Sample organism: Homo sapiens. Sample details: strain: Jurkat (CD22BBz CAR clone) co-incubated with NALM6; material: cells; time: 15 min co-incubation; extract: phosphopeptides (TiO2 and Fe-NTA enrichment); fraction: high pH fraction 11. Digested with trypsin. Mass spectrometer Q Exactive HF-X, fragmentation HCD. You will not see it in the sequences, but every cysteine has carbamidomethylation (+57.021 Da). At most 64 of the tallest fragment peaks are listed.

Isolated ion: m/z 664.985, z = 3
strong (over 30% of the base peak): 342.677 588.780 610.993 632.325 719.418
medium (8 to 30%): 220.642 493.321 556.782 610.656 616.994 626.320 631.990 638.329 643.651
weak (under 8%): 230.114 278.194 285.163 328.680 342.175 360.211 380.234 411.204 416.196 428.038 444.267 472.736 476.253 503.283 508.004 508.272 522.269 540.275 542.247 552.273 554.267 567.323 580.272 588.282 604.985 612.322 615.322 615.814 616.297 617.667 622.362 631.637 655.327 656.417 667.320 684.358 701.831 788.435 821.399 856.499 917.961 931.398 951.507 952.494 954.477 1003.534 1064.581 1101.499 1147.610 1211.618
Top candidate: R[Label:13C(6)]R[Label:13C(6)]DEDM[Oxidation]LYS[Phospho]PELAQR[Label:13C(6)]
Probability correct: 0.99
Competing matches: none
Mods: a heavy SILAC label on R1, a heavy SILAC label on R2, oxidation on M6, phosphorylation on S9 and a heavy SILAC label on R15
Elemental formula: C60[13C]18H128N25O31PS
Calculated monoisotopic mass: 1991.9270 Da
Explained intensity: 51%
From protein: WW domain-binding protein 11 (WBP11, Q9Y2W2)
Protein positions: 229-243
Organism: Homo sapiens
Order not fixed by the main ion series: R1-D3, A13-R15
Ions assigned: 220.642 (b3^2), 285.163 (b4^2), 342.677 (b5^2), 360.211 (y6^2), 380.234 (y3), 416.196 (b6^2), 472.736 (b7^2), 476.253 (y8-H3PO4^2), 493.321 (y4), 554.267 (b8^2), 588.780 (b9-H3PO4^2), 622.362 (y5), 632.325 (precursor-H3PO4^3), 643.651 (precursor-CH4SO^3), 667.320 (b5-NH3), 684.358 (b5), 701.831 (b11-H3PO4^2), 719.418 (y6), 788.435 (y7-H3PO4), 951.507 (y8-H3PO4), 1064.581 (y9-H3PO4), 1211.618 (y10-H3PO4)